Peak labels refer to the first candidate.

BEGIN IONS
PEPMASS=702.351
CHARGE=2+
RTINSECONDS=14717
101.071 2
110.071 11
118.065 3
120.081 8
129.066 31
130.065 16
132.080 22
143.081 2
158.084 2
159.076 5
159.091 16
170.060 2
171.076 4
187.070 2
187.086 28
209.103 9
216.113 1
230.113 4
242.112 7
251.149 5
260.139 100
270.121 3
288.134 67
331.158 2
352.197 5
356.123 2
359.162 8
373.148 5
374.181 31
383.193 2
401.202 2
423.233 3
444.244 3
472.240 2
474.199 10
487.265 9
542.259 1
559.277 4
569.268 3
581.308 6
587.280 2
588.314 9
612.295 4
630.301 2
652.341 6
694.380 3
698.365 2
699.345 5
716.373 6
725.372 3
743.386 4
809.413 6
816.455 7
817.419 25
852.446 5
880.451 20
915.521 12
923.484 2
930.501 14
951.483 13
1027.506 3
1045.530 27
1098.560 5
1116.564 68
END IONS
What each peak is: Q immonium 101.071, H immonium 110.071, F immonium 120.081, AD-CO internal 159.076, W immonium 159.091, AD internal 187.070, HA internal 209.103, TQ internal 230.113, LH internal 251.149, a2 260.139, b2-H2O 270.121, b2 288.134, TQT internal 331.158, TLH internal 352.197, WAD internal 373.148, y3 374.181, ADLT internal 401.202, TLHA internal 423.233, LTQT internal 444.244, b4 474.199, y4 487.265, b5-H2O 569.268, b5 587.280, y5 588.314, y6-H2O 698.365, y6-NH3 699.345, y6 716.373, y7 817.419, y8 930.501, y9 1045.530, y10-H2O 1098.560, y10 1116.564
What it could be: {"TWADLTQTLHAF": "confident, 99%"}
Elemental formula: C65H94N16O19; Bond coverage: 8 of 11; Protein: Potassium-transporting ATPase subunit beta (ATP4B, P51164); Location: 105-116; Organism: Homo sapiens

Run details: Sample species: Homo sapiens. Recorded for this sample: fraction: 03. MS/MS fragmentation: HCD.